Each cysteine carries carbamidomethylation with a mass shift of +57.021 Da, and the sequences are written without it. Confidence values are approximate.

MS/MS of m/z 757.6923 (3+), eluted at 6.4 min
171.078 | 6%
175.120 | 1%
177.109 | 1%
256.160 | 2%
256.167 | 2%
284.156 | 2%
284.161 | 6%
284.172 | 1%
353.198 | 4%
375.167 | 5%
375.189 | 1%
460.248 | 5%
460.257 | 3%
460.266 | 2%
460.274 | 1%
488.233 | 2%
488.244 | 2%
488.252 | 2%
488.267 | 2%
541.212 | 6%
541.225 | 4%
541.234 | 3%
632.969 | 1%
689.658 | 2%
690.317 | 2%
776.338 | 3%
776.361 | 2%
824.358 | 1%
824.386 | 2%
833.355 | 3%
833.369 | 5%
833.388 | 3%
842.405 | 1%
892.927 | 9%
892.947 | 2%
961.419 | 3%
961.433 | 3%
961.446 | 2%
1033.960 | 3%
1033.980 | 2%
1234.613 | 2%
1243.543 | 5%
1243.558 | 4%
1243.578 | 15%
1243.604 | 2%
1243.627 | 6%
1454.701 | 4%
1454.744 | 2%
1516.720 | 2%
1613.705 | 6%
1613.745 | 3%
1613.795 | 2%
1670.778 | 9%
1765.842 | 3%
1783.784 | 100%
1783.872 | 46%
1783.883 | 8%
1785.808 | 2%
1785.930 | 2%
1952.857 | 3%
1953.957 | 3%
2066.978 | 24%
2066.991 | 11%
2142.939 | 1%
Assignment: GFP[+15.9949]GLP[+15.9949]GPSGEPGKQGPSGSSGER
Confidence: good
Modifications: oxidation on P3 and oxidation on P6
Molecular formula: C95H147N29O36
Theoretical neutral mass: 2270.0564 Da
Mass error: -0.6 ppm
Share of listed intensity explained: 19%
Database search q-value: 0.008
Protein match: Collagen alpha-1(I) chain (Col1a1, P11087)
Taxon: Mus musculus
Observed mass: 2270.055 Da
Order not fixed by the main ion series: G1-F2, G10-E11, P12-K14, P17-E23
Identified fragments:
171.078 | 6% = ?
175.120 | 1% = y1
177.109 | 1% = ?
256.160 | 2% = ?
256.167 | 2% = ?
284.156 | 2% = ?
284.161 | 6% = ?
284.172 | 1% = ?
353.198 | 4% = ?
375.167 | 5% = b4
375.189 | 1% = ?
460.248 | 5% = ?
460.257 | 3% = a5
460.266 | 2% = ?
460.274 | 1% = ?
488.233 | 2% = ?
488.244 | 2% = ?
488.252 | 2% = b5
488.267 | 2% = ?
541.212 | 6% = ?
541.225 | 4% = ?
541.234 | 3% = ?
632.969 | 1% = ?
689.658 | 2% = ?
690.317 | 2% = ?
776.338 | 3% = ?
776.361 | 2% = y8
824.358 | 1% = ?
824.386 | 2% = b9-H2O
833.355 | 3% = ?
833.369 | 5% = y9
833.388 | 3% = ?
842.405 | 1% = b9
892.927 | 9% = ?
892.947 | 2% = ?
961.419 | 3% = ?
961.433 | 3% = y10
961.446 | 2% = ?
1033.960 | 3% = ?
1033.980 | 2% = y22++
1234.613 | 2% = ?
1243.543 | 5% = ?
1243.558 | 4% = ?
1243.578 | 15% = ?
1243.604 | 2% = y13
1243.627 | 6% = ?
1454.701 | 4% = ?
1454.744 | 2% = ?
1516.720 | 2% = y16
1613.705 | 6% = ?
1613.745 | 3% = y17
1613.795 | 2% = ?
1670.778 | 9% = y18
1765.842 | 3% = y19-H2O
1783.784 | 100% = ?
1783.872 | 46% = ?
1783.883 | 8% = ?
1785.808 | 2% = ?
1785.930 | 2% = ?
1952.857 | 3% = ?
1953.957 | 3% = y21
2066.978 | 24% = y22
2066.991 | 11% = ?
2142.939 | 1% = ?

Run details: Sample: Mus musculus. A P4ha2 knockout mouse line was made by CRISPR-Cas9 to test how loss of this prolyl 4-hydroxylase subunit affects collagen proline hydroxylation. Collagens isolated from skin, sclera and cornea were digested and analysed by LC-MS/MS. Sample details: strain: C57BL/6; extract: collagen, NaCl precipitated, trypsin digest. Digestion of the proteins employed trypsin. Data were collected on TripleTOF 6600.